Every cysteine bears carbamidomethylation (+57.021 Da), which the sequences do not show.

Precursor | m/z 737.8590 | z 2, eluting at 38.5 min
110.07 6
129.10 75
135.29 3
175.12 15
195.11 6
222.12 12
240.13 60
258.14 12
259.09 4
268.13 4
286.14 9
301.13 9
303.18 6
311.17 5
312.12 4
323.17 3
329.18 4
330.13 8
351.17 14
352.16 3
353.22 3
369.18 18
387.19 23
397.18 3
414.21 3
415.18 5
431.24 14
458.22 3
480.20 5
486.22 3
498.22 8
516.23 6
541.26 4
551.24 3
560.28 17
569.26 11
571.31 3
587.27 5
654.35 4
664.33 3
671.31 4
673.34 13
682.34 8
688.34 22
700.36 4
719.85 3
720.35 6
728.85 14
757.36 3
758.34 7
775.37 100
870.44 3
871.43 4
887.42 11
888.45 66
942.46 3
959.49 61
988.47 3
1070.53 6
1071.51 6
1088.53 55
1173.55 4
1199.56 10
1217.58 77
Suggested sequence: EKEEALSQEQQR, probability 99%
Precursor error: -1.7 ppm | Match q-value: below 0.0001 | From protein: Huntingtin-interacting protein 1-related protein (Hip1r, Q9JKY5) | Protein positions: 579-590 | Protein's organism: Mus musculus | Residues whose order the peaks leave open: none
Annotation:
* 775.37 = y6
* 1217.58 = y10
* 888.45 = y7
* 959.49 = y8
* 240.13 = b2-H2O
* 1088.53 = y9
* 387.19 = b3
* 688.34 = y5
* 369.18 = b3-H2O
* 560.28 = y4
* 175.12 = y1
* 431.24 = y3
* 728.85 = precursor-H2O(2+)
* 673.34 = y11(2+)
* 258.14 = b2
* 569.26 = b5-H2O
* 1199.56 = y10-H2O
* 498.22 = b4-H2O
* 330.13 = int. EEA
* 682.34 = b6-H2O
* 758.34 = y6-NH3
* 303.18 = y2
* 1070.53 = y9-H2O
* 516.23 = b4
* 1071.51 = y9-NH3
* 587.27 = b5
* 311.17 = int. LSQ-H2O
* 259.09 = int. EE
* 671.31 = y5-NH3
* 700.36 = b6
* 312.12 = int. EEA-H2O
* 329.18 = int. LSQ
* 871.43 = y7-NH3
* 458.22 = b8(2+)
* 664.33 = y11-H2O(2+)
* 942.46 = y8-NH3
* 757.36 = y6-H2O
* 870.44 = y7-H2O
* 414.21 = y3-NH3

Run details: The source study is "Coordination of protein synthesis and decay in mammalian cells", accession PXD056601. Source species: Mus musculus. Digestion: trypsin. Recorded with HCD fragmentation (instrument: Orbitrap Exploris 480).